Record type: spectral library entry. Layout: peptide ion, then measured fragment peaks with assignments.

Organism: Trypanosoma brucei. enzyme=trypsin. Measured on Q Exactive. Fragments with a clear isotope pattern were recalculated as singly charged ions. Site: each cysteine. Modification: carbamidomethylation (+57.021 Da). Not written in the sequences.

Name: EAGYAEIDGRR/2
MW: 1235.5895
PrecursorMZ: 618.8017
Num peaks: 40
102.056 32 a1
120.081 26
124.040 26
136.076 120 immonium Y
173.092 35 a2
175.119 113 y1
183.077 37 b2-H2O
188.038 25
193.097 22
201.087 33 b2
205.064 53
212.103 24
247.111 98
249.160 34
258.109 34 b3
309.155 22
371.215 23 y3-NH3
373.154 47
375.166 43
388.242 92 y3
393.177 24
403.162 41 b4-H2O
415.202 31
474.198 23 b5-H2O
486.243 26 y4-NH3
547.245 28
599.328 37 y5-NH3
728.372 41 y6-NH3
743.371 74
798.426 22 y7-H2O
799.409 56 y7-NH3
961.475 26
979.497 23 y8
1019.496 46 y9-NH3
1036.520 60 y9
1062.490 33 b10
1080.495 21
1107.556 123 y10
1218.587 287
1236.602 999 precursor
Probability: 99%

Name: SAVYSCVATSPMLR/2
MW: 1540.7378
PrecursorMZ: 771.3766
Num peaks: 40
129.103 55
136.076 127 immonium Y
147.113 36
159.077 76 b2
175.119 89 y1
213.088 40
213.124 47
226.155 36
244.166 194
258.145 142 b3
272.172 70
342.130 68
443.179 42
516.299 78 y4
578.246 36
588.233 46
603.332 77 y5
606.243 84
630.282 45
691.334 75
704.378 100 y6
705.297 75
719.330 321
736.386 39
762.395 49
775.415 292 y7
804.420 103
832.414 243
851.414 60
874.484 138 y8
889.441 63
905.466 68
933.463 259
948.469 424
1034.514 136 y9
1049.518 56
1121.546 237 y10
1202.585 999
1284.608 131 y11
1357.623 38
Probability: 99%

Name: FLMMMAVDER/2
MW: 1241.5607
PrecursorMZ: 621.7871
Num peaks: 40
101.072 128
104.053 116 immonium M
110.072 80
120.081 999 immonium F
129.103 832
130.087 86
136.076 290
147.113 136
157.134 103
159.092 94
175.119 264 y1
185.129 84
197.165 89
204.134 112
205.098 160
217.137 73
233.165 912 a2
242.151 75
261.160 598 b2
263.089 91 internal MM
276.134 90
293.161 101
304.162 452 y2
305.186 115
392.201 99 b3
418.266 88
547.310 81
589.296 278 y5
686.369 100
720.336 428 y6
740.468 180
759.465 108
820.474 72
837.522 968
851.375 471 y7
929.569 124
982.418 613 y8
1000.606 412
1113.692 163
1241.787 404
Probability: 99%